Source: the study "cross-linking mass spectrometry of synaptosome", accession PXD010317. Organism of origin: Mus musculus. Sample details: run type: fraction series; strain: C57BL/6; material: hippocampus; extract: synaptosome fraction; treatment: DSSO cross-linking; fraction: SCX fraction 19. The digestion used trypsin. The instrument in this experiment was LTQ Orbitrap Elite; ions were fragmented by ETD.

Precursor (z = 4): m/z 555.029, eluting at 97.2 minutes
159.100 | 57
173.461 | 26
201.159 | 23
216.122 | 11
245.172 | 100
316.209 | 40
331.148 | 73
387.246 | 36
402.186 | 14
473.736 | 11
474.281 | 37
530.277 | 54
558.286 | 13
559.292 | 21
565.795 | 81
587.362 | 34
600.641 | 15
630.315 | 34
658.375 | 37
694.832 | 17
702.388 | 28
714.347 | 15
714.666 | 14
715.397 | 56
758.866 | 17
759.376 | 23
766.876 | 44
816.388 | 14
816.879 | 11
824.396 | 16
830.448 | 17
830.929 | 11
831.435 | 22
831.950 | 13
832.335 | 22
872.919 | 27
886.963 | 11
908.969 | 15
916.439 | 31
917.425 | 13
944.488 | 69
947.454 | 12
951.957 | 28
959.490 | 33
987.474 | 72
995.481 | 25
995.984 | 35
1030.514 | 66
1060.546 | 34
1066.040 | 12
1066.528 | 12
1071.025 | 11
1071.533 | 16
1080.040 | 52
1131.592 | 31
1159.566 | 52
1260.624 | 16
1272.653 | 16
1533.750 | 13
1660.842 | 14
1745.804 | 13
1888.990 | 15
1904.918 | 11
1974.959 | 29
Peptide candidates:
  ARAASLDGAEEALWTTRADGR 99%
Chemical formula: C92H149N31O33
Monoisotopic mass: 2216.0934 Da
Explained intensity: 67%
Backbone bonds with an ion: 16 of 20
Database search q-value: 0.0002
Measured neutral mass: 2216.087 Da
Marked peaks:
159.100 | 57 (z1)
173.461 | 26 (?)
201.159 | 23 (?)
216.122 | 11 (z2)
245.172 | 100 (c2)
316.209 | 40 (c3)
331.148 | 73 (z3)
387.246 | 36 (c4)
402.186 | 14 (z4)
473.736 | 11 (z8++)
474.281 | 37 (c5)
530.277 | 54 (z9++)
558.286 | 13 (z5)
559.292 | 21 (z5+H)
565.795 | 81 (z10++)
587.362 | 34 (c6)
600.641 | 15 (?)
630.315 | 34 (z11++)
658.375 | 37 (?)
694.832 | 17 (z12++)
702.388 | 28 (c7)
714.347 | 15 (?)
714.666 | 14 (?)
715.397 | 56 (?)
758.866 | 17 (z14++)
759.376 | 23 (?)
766.876 | 44 (?)
816.388 | 14 (z15++)
816.879 | 11 (?)
824.396 | 16 (?)
830.448 | 17 (c9)
830.929 | 11 (?)
831.435 | 22 (?)
831.950 | 13 (?)
832.335 | 22 (?)
872.919 | 27 (z16++)
886.963 | 11 (?)
908.969 | 15 (c17++)
916.439 | 31 (z17++)
917.425 | 13 (?)
944.488 | 69 (c18++)
947.454 | 12 (?)
951.957 | 28 (z18++)
959.490 | 33 (c10)
987.474 | 72 (z19++)
995.481 | 25 (?)
995.984 | 35 (?)
1030.514 | 66 (c20++)
1060.546 | 34 (z9+H)
1066.040 | 12 (?)
1066.528 | 12 (?)
1071.025 | 11 (?)
1071.533 | 16 (?)
1080.040 | 52 (?)
1131.592 | 31 (z10+H)
1159.566 | 52 (c12)
1260.624 | 16 (?)
1272.653 | 16 (c13)
1533.750 | 13 (?)
1660.842 | 14 (c16)
1745.804 | 13 (?)
1888.990 | 15 (?)
1904.918 | 11 (?)
1974.959 | 29 (z19+H)